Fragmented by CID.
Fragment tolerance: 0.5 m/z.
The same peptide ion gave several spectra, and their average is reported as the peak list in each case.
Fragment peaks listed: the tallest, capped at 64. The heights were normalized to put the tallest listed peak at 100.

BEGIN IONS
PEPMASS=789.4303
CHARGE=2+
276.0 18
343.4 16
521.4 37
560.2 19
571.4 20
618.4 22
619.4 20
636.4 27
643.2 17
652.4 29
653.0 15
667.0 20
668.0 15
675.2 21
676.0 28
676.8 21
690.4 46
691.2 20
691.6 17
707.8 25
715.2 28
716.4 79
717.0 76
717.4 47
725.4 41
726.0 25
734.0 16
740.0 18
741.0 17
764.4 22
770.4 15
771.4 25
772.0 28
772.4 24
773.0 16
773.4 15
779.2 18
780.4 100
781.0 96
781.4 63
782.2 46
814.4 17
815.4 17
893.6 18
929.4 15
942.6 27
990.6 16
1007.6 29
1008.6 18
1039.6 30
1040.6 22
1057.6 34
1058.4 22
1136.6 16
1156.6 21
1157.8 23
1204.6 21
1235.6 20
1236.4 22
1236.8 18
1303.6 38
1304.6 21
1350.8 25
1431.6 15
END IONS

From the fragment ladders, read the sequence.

Precursor neutral mass is 1576.846 Da (m/z 789.4303, charge state 2+).

y ions read from the C-terminal end; the starting point is water plus a proton (19.018):
y ion 521.4: +502.4 = a gap, not read here
y ion 636.4: +115.0 = D
y ion 764.4: +128.0 = K/Q
y ion 893.6: +129.2 = E
y ion 1007.6: +114.0 = N
y ion 1136.6: +129.0 = E
y ion 1235.6: +99.0 = V
y ion 1350.8: +115.2 = D
Last y -> MH+ (whole peptide): 227.1 = possibly A + R, or K/Q + V, or L/I + N (order not shown)

Take a proton (1.007) as the start and read the b series from the N-terminus:
b ion 571.4: +570.4 = a gap, not read here
b ion 814.4: +243.0 = possibly D + K/Q, or E + N, or G + W, or R + S (order not shown)
b ion 942.6: +128.2 = K/Q
b ion 1057.6: +115.0 = D
b ion 1156.6: +99.0 = V
b ion 1303.6: +147.0 = F
Delta (MH+ - H2O - last b): 256.2 = a mass that would fit K/Q + K/Q

These steps get as far as <227.1>DVENE(K/Q)DVF<256.2>, leaving the gaps open.

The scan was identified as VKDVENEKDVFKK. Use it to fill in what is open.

227.1 Da is VK, whose residues add up to 227.163.
256.2 Da is KK, whose residues add up to 256.190.
Calculated mass 1576.846 Da; observed 1576.846 Da.

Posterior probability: 0.99
Explained peaks: parent-H2O(2+) = 780.4, b12(2+) = 716.4, b11 = 1303.6, y4 = 521.4, b9 = 1057.6, b9-H2O = 1039.6, b11(2+) = 652.4, y8 = 1007.6, y11(2+) = 676.0, b8 = 942.6, y5 = 636.4, y11 = 1350.8, b9-H2O isotope = 1040.6, y5-H2O or y10(2+) = 618.4, y6 = 764.4, b9 isotope = 1058.4, b10 = 1156.6, b11 isotope = 1304.6, y10 = 1235.6, b5 = 571.4, y7 = 893.6, y12(2+) = 740.0, y8 isotope = 1008.6, b7 = 814.4, b6(2+) or b3 = 343.4, y8-NH3 = 990.6, y9 = 1136.6